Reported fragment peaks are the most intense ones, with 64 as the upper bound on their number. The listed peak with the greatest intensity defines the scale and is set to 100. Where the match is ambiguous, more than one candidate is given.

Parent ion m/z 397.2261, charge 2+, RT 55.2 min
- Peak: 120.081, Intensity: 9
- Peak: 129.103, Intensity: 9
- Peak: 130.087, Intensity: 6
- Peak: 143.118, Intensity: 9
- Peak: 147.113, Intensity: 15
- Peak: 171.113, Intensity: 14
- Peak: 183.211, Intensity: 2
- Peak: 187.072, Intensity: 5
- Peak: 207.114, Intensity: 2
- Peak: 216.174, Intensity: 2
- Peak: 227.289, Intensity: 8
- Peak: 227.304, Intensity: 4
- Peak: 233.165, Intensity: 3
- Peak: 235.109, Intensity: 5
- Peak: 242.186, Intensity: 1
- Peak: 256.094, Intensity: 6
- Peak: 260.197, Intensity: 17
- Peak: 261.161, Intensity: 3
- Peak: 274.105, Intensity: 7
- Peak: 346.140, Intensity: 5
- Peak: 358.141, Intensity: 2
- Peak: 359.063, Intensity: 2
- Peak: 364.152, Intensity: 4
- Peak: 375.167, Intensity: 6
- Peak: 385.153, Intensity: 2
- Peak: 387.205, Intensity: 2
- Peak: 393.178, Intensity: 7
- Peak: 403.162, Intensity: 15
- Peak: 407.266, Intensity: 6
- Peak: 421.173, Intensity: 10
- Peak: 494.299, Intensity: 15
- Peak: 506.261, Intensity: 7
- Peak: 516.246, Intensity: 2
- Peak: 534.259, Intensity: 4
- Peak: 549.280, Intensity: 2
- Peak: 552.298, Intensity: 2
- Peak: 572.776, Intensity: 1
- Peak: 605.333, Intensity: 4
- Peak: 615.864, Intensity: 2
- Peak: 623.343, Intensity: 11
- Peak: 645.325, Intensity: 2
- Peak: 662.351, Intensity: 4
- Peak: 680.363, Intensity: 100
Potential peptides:
- LGESFIK - 0.99
Modified residues: none
Elemental formula: C37H60N8O11
Theoretical neutral mass: 792.4382 Da
Mass error: -0.6 ppm
Matched intensity: 83%
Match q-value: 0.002
Peak identities:
- Peak: 120.081, Intensity: 9 (immonium F)
- Peak: 129.103, Intensity: 9 (y1-H2O)
- Peak: 130.087, Intensity: 6 (y1-NH3)
- Peak: 143.118, Intensity: 9 (a2)
- Peak: 147.113, Intensity: 15 (y1)
- Peak: 171.113, Intensity: 14 (b2)
- Peak: 183.211, Intensity: 2 (unknown)
- Peak: 187.072, Intensity: 5 (int. GE)
- Peak: 207.114, Intensity: 2 (int. SF-CO)
- Peak: 216.174, Intensity: 2 (unknown)
- Peak: 227.289, Intensity: 8 (unknown)
- Peak: 227.304, Intensity: 4 (unknown)
- Peak: 233.165, Intensity: 3 (int. FI-CO)
- Peak: 235.109, Intensity: 5 (int. SF)
- Peak: 242.186, Intensity: 1 (y2-H2O)
- Peak: 256.094, Intensity: 6 (int. GES-H2O)
- Peak: 260.197, Intensity: 17 (y2)
- Peak: 261.161, Intensity: 3 (int. FI)
- Peak: 274.105, Intensity: 7 (int. GES)
- Peak: 346.140, Intensity: 5 (int. ESF-H2O)
- Peak: 358.141, Intensity: 2 (unknown)
- Peak: 359.063, Intensity: 2 (unknown)
- Peak: 364.152, Intensity: 4 (int. ESF)
- Peak: 375.167, Intensity: 6 (unknown)
- Peak: 385.153, Intensity: 2 (unknown)
- Peak: 387.205, Intensity: 2 (unknown)
- Peak: 393.178, Intensity: 7 (unknown)
- Peak: 403.162, Intensity: 15 (unknown)
- Peak: 407.266, Intensity: 6 (y3)
- Peak: 421.173, Intensity: 10 (int. GESF)
- Peak: 494.299, Intensity: 15 (y4)
- Peak: 506.261, Intensity: 7 (a5)
- Peak: 516.246, Intensity: 2 (b5-H2O)
- Peak: 534.259, Intensity: 4 (b5)
- Peak: 549.280, Intensity: 2 (unknown)
- Peak: 552.298, Intensity: 2 (unknown)
- Peak: 572.776, Intensity: 1 (unknown)
- Peak: 605.333, Intensity: 4 (y5-H2O)
- Peak: 615.864, Intensity: 2 (unknown)
- Peak: 623.343, Intensity: 11 (y5)
- Peak: 645.325, Intensity: 2 (unknown)
- Peak: 662.351, Intensity: 4 (y6-H2O)
- Peak: 680.363, Intensity: 100 (y6)

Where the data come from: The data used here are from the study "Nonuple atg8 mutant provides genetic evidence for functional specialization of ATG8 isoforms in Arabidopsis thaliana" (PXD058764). The sample is from Arabidopsis thaliana. Sample details: strain: Col-0; material: seedlings, 7-day-old; extract: streptavidin pull-down of biotinylated proteins, on-bead trypsin digest. The enzyme used for digestion was trypsin. The fragmentation method was HCD, and the measurements were made on Orbitrap Exploris 480.